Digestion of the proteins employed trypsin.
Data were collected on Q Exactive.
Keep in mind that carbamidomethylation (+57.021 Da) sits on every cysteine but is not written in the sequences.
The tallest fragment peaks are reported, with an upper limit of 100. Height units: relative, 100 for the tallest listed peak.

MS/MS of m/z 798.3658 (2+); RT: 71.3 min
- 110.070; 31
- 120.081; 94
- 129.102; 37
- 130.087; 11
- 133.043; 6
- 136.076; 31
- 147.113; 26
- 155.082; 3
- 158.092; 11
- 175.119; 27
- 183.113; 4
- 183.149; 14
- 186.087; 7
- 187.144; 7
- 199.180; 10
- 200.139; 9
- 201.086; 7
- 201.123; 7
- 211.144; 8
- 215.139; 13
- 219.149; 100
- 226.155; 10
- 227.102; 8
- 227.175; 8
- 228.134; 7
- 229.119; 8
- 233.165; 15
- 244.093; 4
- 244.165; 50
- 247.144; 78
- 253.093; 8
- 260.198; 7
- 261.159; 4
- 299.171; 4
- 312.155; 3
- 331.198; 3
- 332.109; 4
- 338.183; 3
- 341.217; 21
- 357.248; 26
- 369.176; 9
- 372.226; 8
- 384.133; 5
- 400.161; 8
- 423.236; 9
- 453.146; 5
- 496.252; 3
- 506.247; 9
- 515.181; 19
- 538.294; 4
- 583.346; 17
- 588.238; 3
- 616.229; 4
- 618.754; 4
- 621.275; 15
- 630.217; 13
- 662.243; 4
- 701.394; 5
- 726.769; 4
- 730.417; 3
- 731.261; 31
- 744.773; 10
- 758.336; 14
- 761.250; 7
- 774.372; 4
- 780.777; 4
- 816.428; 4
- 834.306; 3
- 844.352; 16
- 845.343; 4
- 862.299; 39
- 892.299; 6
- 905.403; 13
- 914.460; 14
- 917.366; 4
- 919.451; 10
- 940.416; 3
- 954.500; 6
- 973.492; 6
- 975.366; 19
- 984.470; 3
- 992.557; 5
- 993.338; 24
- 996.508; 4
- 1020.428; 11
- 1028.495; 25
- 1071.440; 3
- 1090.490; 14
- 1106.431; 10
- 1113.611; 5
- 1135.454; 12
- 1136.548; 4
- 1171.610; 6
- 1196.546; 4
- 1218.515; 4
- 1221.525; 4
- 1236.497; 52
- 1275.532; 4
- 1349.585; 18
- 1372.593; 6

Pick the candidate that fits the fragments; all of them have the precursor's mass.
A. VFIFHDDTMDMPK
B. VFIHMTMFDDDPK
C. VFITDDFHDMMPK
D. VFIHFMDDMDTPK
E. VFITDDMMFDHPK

Answer: C (VFITDDFHDMMPK).

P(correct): 99%
Ions assigned: 147.113: y1+ | 244.165: y2+ | 506.247: y4+ | 621.275: y5+ | 758.336: y6+ | 905.403: y7+ | 1020.428: y8+ | 1135.454: y9+ | 1236.497: y10+ | 618.754: y10++ | 1349.585: y11+ | 247.144: b2+ | 1090.490: b9+ | 1221.525: b10+ | 129.102: y1-H2O+ | 130.087: y1-NH3+ | 226.155: y2-H2O+ | 219.149: a2+ | 187.144: int. IT-CO | 215.139: int. IT | 233.165: int. FI-CO | 253.093: int. HD | 261.159: int. FI | 332.109: int. TDD | 384.133: int. HDM | 400.161: int. DFH | 110.070: H immonium | 120.081: F immonium